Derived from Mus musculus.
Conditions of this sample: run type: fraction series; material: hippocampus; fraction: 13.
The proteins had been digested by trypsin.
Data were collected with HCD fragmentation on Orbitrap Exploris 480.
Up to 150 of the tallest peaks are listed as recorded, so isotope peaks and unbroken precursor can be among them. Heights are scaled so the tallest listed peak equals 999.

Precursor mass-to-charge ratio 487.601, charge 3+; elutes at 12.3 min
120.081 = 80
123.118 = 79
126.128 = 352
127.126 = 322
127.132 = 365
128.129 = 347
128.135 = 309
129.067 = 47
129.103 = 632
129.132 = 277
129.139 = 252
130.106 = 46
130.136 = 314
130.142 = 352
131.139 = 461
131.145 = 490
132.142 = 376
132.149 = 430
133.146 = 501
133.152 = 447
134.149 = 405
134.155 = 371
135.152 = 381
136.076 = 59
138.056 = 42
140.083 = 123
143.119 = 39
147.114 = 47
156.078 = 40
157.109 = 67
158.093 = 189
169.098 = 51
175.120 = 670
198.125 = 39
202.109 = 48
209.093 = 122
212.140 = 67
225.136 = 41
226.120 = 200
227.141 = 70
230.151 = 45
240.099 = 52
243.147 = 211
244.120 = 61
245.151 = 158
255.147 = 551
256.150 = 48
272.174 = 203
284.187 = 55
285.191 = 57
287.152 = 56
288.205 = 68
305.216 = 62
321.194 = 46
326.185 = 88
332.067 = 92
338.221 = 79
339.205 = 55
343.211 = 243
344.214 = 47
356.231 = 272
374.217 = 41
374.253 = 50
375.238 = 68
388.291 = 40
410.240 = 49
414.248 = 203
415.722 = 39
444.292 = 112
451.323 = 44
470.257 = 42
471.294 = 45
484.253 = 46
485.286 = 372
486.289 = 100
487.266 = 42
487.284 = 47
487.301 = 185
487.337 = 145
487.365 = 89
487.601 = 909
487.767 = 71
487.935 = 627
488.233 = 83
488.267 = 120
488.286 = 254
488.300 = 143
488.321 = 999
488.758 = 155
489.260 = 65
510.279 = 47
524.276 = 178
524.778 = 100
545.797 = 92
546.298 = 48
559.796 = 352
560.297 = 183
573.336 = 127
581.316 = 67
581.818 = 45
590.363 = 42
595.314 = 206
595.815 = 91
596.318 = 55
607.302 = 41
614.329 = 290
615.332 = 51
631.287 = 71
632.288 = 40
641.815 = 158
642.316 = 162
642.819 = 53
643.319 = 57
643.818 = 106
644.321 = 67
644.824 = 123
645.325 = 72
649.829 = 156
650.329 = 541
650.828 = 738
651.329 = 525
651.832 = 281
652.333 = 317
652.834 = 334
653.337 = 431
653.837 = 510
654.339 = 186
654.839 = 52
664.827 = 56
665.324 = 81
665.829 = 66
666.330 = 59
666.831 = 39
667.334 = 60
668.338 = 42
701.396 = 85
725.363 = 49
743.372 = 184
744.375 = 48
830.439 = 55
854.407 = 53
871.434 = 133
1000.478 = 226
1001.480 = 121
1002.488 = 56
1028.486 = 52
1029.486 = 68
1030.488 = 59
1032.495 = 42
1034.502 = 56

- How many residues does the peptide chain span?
  Peptide length = 10 residues.

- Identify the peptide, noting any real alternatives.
  (tmtpro)-REQEEAAAPR (99%)

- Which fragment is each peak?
  m/z 487.601: parent+++
m/z 175.120: y1
m/z 487.935: parent+++ M+1
m/z 255.147: y2-NH3
m/z 133.146: reporter ion
m/z 131.145: reporter ion
m/z 131.139: reporter ion
m/z 133.152: reporter ion
m/z 132.149: reporter ion
m/z 134.149: reporter ion
m/z 135.152: reporter ion
m/z 132.142: reporter ion
m/z 485.286: y5
m/z 134.155: reporter ion
m/z 127.132: reporter ion
m/z 126.128: reporter ion
m/z 130.142: reporter ion
m/z 559.796: b7++
m/z 128.129: reporter ion
m/z 127.126: reporter ion
m/z 130.136: reporter ion
m/z 128.135: reporter ion
m/z 614.329: y6
m/z 129.132: reporter ion
m/z 129.139: reporter ion
m/z 343.211: y3
m/z 1000.478: y9
m/z 243.147: y5++
m/z 595.314: b8++
m/z 414.248: y4
m/z 272.174: y2
m/z 158.093: y1-NH3
m/z 743.372: y7
m/z 560.297: b7++ M+1
m/z 524.276: b6++
m/z 871.434: y8
m/z 573.336: b2-NH3
m/z 1001.480: y9 M+1
m/z 488.267: parent+++ M+2
m/z 486.289: y5 M+1
m/z 524.778: b6++ M+1
m/z 595.815: b8++ M+1
m/z 326.185: y3-NH3
m/z 701.396: b3-NH3
m/z 157.109: y1-H2O
m/z 305.216: cleaved tag
m/z 1002.488: y9 M+2
m/z 596.318: b8++ M+2
m/z 830.439: b4-NH3
m/z 854.407: y8-NH3
m/z 615.332: y6 M+1
m/z 725.363: y7-H2O
m/z 744.375: y7 M+1
m/z 256.150: y2-NH3 M+1
m/z 344.214: y3 M+1
m/z 590.363: b2
m/z 415.722: b4-NH3++